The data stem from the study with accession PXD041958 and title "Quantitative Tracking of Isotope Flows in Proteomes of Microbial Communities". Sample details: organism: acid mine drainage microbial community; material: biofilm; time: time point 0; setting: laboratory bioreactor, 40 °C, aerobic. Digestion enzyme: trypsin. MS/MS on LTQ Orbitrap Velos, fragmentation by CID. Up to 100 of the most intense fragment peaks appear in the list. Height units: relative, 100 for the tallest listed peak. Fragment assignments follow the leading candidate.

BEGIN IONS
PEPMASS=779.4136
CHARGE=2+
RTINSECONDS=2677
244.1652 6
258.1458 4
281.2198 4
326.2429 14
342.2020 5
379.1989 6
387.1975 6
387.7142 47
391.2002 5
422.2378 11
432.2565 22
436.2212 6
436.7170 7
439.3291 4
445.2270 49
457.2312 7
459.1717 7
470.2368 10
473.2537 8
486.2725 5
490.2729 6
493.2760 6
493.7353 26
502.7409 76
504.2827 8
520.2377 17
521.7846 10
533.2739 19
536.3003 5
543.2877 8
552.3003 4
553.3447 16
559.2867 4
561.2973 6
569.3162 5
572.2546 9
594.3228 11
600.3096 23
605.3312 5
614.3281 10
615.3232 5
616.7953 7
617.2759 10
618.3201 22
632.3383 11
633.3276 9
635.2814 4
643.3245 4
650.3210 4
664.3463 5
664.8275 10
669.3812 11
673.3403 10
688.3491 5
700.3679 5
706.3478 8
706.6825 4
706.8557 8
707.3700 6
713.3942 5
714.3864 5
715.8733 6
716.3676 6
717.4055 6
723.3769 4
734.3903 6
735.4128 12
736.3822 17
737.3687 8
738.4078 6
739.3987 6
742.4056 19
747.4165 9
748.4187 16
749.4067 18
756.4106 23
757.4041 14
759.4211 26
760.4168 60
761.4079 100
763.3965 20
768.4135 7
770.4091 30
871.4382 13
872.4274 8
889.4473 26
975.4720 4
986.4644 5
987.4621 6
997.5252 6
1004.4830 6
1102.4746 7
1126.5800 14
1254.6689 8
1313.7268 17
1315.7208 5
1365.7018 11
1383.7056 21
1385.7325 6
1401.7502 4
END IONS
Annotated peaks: 432.2565 [y3]; 561.2973 [y4]; 717.4055 [y5]; 387.7142 [y6++]; 889.4473 [y7]; 445.2270 [y7++]; 1004.4830 [y8]; 502.7409 [y8++]; 616.7953 [y10++]; 673.3403 [y11++]; 326.2429 [b3]; 439.3291 [b4]; 669.3812 [b6]; 997.5252 [b9]; 1126.5800 [b10]; 1254.6689 [b11]; 1383.7056 [b12]; 543.2877 [y4-H2O]; 700.3679 [y5-NH3]; 756.4106 [y6-H2O]; 757.4041 [y6-NH3]; 379.1989 [y6-NH3++]; 871.4382 [y7-H2O]; 872.4274 [y7-NH3]; 436.2212 [y7-H2O++]; 436.7170 [y7-NH3++]; 986.4644 [y8-H2O]; 987.4621 [y8-NH3]; 493.7353 [y8-H2O++]; 1102.4746 [y9-NH3]; 664.8275 [y11-NH3++]; 1365.7018 [b12-H2O]; 770.4091 [p-H2O++]; 258.1458 [internal EK]; 342.2020 [internal IID]; 457.2312 [internal IIDD]; 459.1717 [internal IDDD]
Call: IVIIDDDGREKER
Estimated confidence: 0.99
Molecular formula: C65H112N20O24; Error: -2.0 ppm; Explained intensity: 43%; Cleavages seen: 11 of 12; Neutral mass: 1556.813 Da